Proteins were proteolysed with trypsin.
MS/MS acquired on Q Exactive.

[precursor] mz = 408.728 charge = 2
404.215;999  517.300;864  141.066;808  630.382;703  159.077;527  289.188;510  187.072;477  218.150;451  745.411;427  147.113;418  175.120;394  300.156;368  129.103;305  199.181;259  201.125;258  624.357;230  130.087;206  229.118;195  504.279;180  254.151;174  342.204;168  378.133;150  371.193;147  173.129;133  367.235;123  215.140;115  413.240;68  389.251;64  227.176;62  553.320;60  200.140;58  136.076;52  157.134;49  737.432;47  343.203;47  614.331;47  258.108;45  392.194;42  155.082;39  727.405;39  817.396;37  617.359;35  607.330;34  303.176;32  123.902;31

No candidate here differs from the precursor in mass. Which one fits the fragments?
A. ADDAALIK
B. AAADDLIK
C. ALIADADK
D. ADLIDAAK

Best fit: D
Series b and y, matched ions: 4 for A, 2 for B, 2 for C and 10 for D.

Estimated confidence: 99%
Matched peaks: y4+ 404.215; y5+ 517.300; y6+ 630.382; a2+ 159.077; y3+ 289.188; b2+ 187.072; y2+ 218.150; y7+ 745.411; y1+ 147.113; b3+ 300.156; y1-H2O+ 129.103; internal-LI-CO 199.181; y2-NH3+ 201.125; y1-NH3+ 130.087; internal-DL 229.118; internal-DLI 342.204; internal-IDAA 371.193; b4+ 413.240; internal-LI 227.176; y2-H2O+ 200.140; internal-DAA 258.108; y7-H2O+ 727.405